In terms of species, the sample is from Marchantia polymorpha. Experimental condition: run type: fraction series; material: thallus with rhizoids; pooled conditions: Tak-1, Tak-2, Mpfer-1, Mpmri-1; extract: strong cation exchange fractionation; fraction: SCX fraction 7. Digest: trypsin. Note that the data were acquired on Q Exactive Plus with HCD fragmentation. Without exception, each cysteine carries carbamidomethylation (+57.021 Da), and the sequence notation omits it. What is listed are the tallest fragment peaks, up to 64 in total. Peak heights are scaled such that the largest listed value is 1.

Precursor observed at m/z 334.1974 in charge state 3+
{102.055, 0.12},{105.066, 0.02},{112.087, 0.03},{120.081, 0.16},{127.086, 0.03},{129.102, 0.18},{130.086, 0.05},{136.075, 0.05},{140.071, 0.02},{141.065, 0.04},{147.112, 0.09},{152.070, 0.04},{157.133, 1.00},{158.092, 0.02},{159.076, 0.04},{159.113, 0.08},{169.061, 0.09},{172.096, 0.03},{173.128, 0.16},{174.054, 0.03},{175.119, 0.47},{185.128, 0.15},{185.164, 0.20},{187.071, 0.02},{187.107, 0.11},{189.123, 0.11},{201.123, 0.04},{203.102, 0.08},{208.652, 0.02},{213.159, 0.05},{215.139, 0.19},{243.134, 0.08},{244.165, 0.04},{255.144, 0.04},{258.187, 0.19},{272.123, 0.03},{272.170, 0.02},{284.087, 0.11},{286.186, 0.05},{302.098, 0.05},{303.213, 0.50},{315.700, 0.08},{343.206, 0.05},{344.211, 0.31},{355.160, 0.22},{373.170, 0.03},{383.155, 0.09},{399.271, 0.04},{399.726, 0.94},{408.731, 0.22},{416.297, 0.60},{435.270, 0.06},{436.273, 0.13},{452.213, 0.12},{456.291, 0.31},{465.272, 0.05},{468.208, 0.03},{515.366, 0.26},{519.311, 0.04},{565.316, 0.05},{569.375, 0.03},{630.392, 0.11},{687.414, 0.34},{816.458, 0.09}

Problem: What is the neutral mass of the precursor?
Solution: Multiplying (m/z − 1.00728) by 3 gives a neutral mass of 999.570 Da.

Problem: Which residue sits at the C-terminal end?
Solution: Residue: arginine (R).

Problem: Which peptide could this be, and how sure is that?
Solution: ALEGDVIKR [very strong, 99%]

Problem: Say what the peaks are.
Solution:
102.055 E immonium
112.087 R-NH3 immonium
157.133 a2
158.092 y1-NH3
159.076 int(EG-CO)
169.061 int(EG-H2O)
175.119 y1
185.128 b2
185.164 int(VI-CO)
187.071 int(EG)
208.652 y3^2
213.159 int(VI)
215.139 int(LE-CO)
243.134 int(LE)
258.187 y4^2
272.123 int(GDV)
284.087 int(EGD-H2O)
286.186 y2-NH3
302.098 int(EGD)
303.213 y2
315.700 y5^2
344.211 y6^2
399.271 y3-NH3
399.726 y7-H2O^2
408.731 y7^2
416.297 y3
465.272 y8^2
468.208 b5-H2O
515.366 y4
630.392 y5
687.414 y6
816.458 y7

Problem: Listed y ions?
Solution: y1, y2, y3, y4, y5, y6, y7 and y8.

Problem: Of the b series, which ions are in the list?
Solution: b2.

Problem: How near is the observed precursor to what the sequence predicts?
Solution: The m/z calculates to 334.1977, so the error is -0.9 ppm.

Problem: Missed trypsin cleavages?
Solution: The chain stayed uncut after K8, which makes 1.